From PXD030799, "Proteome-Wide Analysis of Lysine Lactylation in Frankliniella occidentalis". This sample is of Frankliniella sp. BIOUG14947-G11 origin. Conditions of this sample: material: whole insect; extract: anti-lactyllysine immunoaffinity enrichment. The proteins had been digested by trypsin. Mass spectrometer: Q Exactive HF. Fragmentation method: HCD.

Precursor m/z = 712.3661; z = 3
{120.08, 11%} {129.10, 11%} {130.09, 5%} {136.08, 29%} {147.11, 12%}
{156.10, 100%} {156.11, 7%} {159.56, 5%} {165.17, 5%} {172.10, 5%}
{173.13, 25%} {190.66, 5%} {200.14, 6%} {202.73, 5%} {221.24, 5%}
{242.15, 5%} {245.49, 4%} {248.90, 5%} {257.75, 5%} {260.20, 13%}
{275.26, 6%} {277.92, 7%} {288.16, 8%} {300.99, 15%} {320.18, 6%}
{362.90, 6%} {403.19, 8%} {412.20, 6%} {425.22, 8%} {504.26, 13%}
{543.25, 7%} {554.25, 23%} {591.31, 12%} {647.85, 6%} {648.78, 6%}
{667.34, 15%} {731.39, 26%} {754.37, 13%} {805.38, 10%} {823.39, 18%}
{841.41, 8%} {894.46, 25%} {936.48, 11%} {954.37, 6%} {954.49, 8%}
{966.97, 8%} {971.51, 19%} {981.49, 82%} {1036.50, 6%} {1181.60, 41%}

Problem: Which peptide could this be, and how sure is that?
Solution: PAQQEISSIK(+72.02)SYNIEDLK
Posterior probability: 90%

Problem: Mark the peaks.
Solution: 147.11 (y(1)) | 260.20 (y(2)) | 504.26 (y(4)) | 731.39 (y(6)) | 894.46 (y(7)) | 981.49 (y(8)) | 1181.60 (y(9)) | 591.31 (y(9)^2+) | 647.85 (y(10)^2+) | 425.22 (b(4)) | 554.25 (b(5)) | 667.34 (b(6)) | 754.37 (b(7)) | 841.41 (b(8)) | 954.49 (b(9)) | 129.10 (y(1)-18) | 130.09 (y(1)-17) | 823.39 (b(8)-18) | 936.48 (b(9)-18) | 288.16 (internal K(+72.02)S) | 136.08 (imm. Y)